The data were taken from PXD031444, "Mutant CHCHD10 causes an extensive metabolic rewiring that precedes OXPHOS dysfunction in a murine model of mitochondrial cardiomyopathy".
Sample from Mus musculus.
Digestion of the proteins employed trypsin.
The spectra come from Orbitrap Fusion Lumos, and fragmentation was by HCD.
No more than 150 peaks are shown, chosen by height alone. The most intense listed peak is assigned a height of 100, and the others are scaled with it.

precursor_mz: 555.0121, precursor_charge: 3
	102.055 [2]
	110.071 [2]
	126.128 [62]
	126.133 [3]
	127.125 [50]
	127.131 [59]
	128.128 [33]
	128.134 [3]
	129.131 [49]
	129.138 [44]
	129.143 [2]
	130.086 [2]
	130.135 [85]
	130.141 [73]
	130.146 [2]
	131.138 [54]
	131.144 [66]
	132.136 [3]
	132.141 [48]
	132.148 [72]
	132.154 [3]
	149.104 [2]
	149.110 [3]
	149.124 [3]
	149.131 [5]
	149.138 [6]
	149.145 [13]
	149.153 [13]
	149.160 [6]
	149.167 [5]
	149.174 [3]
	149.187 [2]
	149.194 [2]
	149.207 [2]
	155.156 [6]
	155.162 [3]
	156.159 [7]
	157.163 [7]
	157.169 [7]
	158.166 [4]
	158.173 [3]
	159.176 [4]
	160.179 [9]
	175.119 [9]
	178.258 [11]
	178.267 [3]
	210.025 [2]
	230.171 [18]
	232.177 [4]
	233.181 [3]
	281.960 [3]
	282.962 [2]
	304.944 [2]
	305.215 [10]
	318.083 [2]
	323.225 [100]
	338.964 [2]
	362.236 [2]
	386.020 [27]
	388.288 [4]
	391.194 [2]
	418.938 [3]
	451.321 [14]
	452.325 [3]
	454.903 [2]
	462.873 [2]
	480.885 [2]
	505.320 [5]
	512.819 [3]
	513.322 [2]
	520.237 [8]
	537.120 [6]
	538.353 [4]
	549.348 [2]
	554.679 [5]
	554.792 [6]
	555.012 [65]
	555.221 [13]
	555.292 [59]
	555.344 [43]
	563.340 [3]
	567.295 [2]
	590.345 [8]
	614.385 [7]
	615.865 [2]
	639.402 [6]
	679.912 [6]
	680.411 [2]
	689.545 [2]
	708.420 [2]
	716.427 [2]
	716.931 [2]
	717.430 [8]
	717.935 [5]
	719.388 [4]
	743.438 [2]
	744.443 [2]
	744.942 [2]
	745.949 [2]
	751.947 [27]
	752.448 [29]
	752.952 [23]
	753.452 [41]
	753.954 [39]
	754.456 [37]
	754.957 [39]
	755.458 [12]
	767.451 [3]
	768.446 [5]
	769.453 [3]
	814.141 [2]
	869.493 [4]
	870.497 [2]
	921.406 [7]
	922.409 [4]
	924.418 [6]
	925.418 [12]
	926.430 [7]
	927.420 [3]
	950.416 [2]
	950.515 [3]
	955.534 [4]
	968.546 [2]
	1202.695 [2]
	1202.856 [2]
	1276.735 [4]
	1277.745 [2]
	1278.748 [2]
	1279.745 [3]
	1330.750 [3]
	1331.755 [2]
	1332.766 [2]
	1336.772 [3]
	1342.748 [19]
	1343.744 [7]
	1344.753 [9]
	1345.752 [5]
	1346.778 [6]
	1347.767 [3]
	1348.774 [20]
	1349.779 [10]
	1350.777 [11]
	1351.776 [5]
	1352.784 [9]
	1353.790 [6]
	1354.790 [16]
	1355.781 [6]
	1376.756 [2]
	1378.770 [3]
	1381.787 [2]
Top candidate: (+304.21)-GK(+304.21)TETSK(+304.21)
Conf.: 90%
Alternatives: none close
Error: +0.7 ppm
Intensity explained: 48%
Bonds covered: 6 of 6
Taxon: Mus musculus
Order not shown by the fragments: none
Ion assignments: {"451.321": "y(1)", "538.353": "y(2)", "639.402": "y(3)", "768.446": "y(4)", "869.493": "y(5)", "362.236": "b(1)", "512.819": "b(4) 2+", "563.340": "b(5) 2+", "555.012": "parent 3+", "102.055": "imm(E)", "305.215": "cleaved tag", "126.128": "reporter ion", "126.133": "reporter ion", "127.125": "reporter ion", "127.131": "reporter ion", "128.128": "reporter ion", "128.134": "reporter ion", "129.131": "reporter ion", "129.138": "reporter ion", "129.143": "reporter ion", "130.135": "reporter ion", "130.141": "reporter ion", "130.146": "reporter ion", "131.138": "reporter ion", "131.144": "reporter ion", "132.136": "reporter ion", "132.141": "reporter ion", "132.148": "reporter ion", "132.154": "reporter ion", "452.325": "y(1) isotope", "513.322": "b(4) 2+ isotope", "555.344": "parent 3+ isotope", "769.453": "y(4) isotope", "870.497": "y(5) isotope"}